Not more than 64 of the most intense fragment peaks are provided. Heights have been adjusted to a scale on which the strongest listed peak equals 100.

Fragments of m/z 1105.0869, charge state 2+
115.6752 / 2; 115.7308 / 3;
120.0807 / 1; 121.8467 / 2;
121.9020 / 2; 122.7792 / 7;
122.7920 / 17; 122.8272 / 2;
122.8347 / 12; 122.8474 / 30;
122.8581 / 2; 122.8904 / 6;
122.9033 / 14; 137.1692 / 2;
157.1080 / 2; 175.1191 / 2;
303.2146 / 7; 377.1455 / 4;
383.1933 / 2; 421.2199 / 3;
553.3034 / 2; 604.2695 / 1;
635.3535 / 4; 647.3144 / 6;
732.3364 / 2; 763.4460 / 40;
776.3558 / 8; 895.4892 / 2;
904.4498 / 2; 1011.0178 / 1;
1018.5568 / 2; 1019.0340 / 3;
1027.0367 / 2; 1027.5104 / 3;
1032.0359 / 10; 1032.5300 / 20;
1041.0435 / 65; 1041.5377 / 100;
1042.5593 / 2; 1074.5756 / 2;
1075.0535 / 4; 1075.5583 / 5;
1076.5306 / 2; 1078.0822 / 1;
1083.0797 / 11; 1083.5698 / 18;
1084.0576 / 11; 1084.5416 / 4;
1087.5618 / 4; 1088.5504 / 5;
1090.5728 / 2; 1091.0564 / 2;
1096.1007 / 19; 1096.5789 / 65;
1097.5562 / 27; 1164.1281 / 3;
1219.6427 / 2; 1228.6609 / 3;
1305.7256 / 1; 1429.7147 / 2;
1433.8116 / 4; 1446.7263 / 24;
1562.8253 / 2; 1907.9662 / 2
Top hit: RYTPEEKQSVLDFIAERK
Assignment confidence: high, 99%
Next best: none in contention
PTMs: none
Chemical formula: C98H157N27O31
Calculated monoisotopic mass: 2208.1539 Da
Cleavages seen: 8 of 17
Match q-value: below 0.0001
Source protein: Transposase IS3/IS911 family protein (Amuc_0127, B2ULS7)
Position in protein: 12-29
Species: Akkermansia muciniphila
Precursor neutral mass: 2208.159 Da
Residues whose order the peaks leave open: Y2-T3, P4-E5, Q8-D12, F13-E16
Fragment matches:
120.0807	imm(F)
303.2146	y2
421.2199	b3
647.3144	b5
763.4460	y6
776.3558	b6
904.4498	b7
1027.0367	y17++
1032.0359	b17++
1032.5300	b17++ M+1
1096.5789	p-NH3++
1305.7256	y11
1429.7147	b12-NH3
1433.8116	y12
1446.7263	b12

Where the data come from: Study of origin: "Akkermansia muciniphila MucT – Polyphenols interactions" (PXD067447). Derived from Akkermansia muciniphila ATCC BAA-835. Recorded for this sample: strain: MucT (ATCC BAA-835); material: cells; medium: basal medium; treatment: vehicle control; time: 21 h. The peptides result from digestion with trypsin. Fragmentation was carried out by HCD, with Orbitrap Exploris 480 as the instrument.